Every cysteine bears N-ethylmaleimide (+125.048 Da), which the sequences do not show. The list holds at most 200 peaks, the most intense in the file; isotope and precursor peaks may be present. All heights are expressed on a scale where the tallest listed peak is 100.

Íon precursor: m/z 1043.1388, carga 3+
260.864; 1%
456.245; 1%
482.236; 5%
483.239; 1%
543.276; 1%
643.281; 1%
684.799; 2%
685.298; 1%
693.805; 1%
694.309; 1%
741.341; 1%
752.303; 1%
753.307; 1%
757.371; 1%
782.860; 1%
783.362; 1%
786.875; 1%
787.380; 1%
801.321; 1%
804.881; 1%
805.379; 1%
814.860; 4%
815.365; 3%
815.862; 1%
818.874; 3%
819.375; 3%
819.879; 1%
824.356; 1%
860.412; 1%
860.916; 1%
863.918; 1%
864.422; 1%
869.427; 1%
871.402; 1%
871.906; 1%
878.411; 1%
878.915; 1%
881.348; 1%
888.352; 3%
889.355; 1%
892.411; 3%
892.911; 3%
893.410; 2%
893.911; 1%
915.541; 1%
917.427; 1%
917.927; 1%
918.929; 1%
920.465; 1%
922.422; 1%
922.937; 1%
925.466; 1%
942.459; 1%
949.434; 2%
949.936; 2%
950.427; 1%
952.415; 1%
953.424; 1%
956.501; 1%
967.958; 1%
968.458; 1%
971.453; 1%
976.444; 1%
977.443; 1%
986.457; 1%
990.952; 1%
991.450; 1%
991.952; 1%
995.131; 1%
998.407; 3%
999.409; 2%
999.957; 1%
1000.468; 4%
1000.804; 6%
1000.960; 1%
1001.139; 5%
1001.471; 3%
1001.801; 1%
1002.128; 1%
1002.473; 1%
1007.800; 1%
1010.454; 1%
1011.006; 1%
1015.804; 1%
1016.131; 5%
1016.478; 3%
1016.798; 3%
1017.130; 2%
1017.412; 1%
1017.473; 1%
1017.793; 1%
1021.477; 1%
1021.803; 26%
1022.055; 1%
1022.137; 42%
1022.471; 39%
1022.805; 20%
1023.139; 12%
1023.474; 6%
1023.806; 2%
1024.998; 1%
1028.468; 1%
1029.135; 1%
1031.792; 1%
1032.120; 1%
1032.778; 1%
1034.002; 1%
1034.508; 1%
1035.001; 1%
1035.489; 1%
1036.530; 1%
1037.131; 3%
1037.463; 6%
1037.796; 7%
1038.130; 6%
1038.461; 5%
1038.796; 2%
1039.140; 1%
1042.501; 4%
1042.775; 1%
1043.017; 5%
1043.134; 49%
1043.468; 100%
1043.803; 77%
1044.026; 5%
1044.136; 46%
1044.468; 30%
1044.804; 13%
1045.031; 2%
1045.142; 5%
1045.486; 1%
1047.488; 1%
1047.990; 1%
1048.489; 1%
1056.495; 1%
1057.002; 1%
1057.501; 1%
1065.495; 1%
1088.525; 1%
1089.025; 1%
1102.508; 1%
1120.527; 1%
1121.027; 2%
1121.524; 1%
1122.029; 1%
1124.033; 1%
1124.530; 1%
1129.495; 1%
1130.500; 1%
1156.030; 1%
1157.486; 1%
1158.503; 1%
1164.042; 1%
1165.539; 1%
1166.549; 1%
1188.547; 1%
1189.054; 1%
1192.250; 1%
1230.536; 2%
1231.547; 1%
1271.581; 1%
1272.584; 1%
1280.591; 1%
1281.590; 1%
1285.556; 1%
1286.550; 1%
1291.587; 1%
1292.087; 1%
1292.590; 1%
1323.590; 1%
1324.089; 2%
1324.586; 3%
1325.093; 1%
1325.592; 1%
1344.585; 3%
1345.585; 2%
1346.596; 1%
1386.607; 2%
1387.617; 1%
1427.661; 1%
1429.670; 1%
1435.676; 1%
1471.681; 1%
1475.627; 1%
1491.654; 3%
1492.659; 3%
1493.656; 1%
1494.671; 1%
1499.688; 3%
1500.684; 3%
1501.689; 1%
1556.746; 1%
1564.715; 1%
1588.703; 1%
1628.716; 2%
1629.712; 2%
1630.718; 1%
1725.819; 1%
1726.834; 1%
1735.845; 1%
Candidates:
#1 GFM[+15.9949]REDEYLQTLHFNTLQSGM[+15.9949]DGSYR | near certain, 99%
Modifications: oxidation on M3 and oxidation on M21 | Error: +4.3 ppm | Share of listed intensity explained: 76% | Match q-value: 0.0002 | Neutral mass: 3126.395 Da
Identified fragments:
mz,ion
482.24,y4
483.24,y4 iso1
643.28,b10++
684.80,b11-H2O++
685.30,b11-H2O++ iso1
693.81,b11++
694.31,b11++ iso1
741.34,b12-H2O++
752.30,b6
753.31,b6 iso1
782.86,y14-CH4SO++
783.36,y14-CH4SO++ iso1
801.32,y7
814.86,y14++
815.37,y14++ iso1
815.86,y14++ iso2
818.87,b13++
819.38,b13++ iso1
819.88,b13++ iso2
824.36,y8-CH4SO
871.40,y15++
871.91,y15++ iso1
881.35,b7
888.35,y8
889.36,y8 iso1
892.41,b14++
892.91,b14++ iso1
893.41,b14++ iso2
893.91,b14++ iso3
949.43,b15++
949.94,b15++ iso1
952.42,y9-CH4SO
953.42,y9-CH4SO iso1
977.44,y17-NH3++
990.95,b16-H2O++
991.45,b16-H2O++ iso1
991.95,b16-H2O++ iso2
998.41,y9-H2O
999.41,y9-H2O iso1
999.96,b16++
1021.80,parent-CH4SO+++
1022.14,parent-CH4SO+++ iso1
1022.47,parent-CH4SO+++ iso2
1022.81,parent-CH4SO+++ iso3
1037.13,parent-H2O+++
1037.46,parent-NH3+++
1037.80,parent-NH3+++ iso1
1038.13,parent-NH3+++ iso2
1038.46,parent-NH3+++ iso3
1043.13,parent+++
1043.47,parent+++ iso1
1043.80,parent+++ iso2
1044.14,parent+++ iso3
1047.49,b17-H2O++
1047.99,b17-H2O++ iso1
1048.49,b17-H2O++ iso2
1056.50,b17++
1057.00,b17++ iso1
1057.50,b17++ iso2
1065.50,y10-CH4SO
1120.53,b18++
1121.03,b18++ iso1
1121.52,b18++ iso2
1122.03,b18++ iso3
1124.03,y19++
1124.53,y19++ iso1
1129.50,y10
1130.50,y10 iso1
1157.49,b9
1164.04,b19++
1166.55,y11-CH4SO
1188.55,y20++
1189.05,y20++ iso1
1230.54,y11
1231.55,y11 iso1
1280.59,y12-CH4SO
1281.59,y12-CH4SO iso1
1285.56,b10
1286.55,b10 iso1
1323.59,b22++
1324.09,b22++ iso1
1324.59,b22++ iso2
1325.09,b22++ iso3
1344.59,y12
1345.59,y12 iso1
1346.60,y12 iso2
1386.61,b11
1387.62,b11 iso1
1427.66,y13-CH4SO
1471.68,a12
1491.65,y13
1492.66,y13 iso1
1493.66,y13 iso2
1494.67,y13 iso3
1499.69,b12
1500.68,b12 iso1
1501.69,b12 iso2
1564.72,y14-CH4SO
1628.72,y14
1629.71,y14 iso1
1630.72,y14 iso2

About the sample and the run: Taxonomy: Drosophila melanogaster. Conditions of this sample: strain: S2R+; material: cells; silac mix: Hakai knockdown (heavy) vs lacZ control knockdown (light), forward. The peptides come from proteins digested with trypsin. How were the spectra acquired? On Q Exactive Plus, using HCD.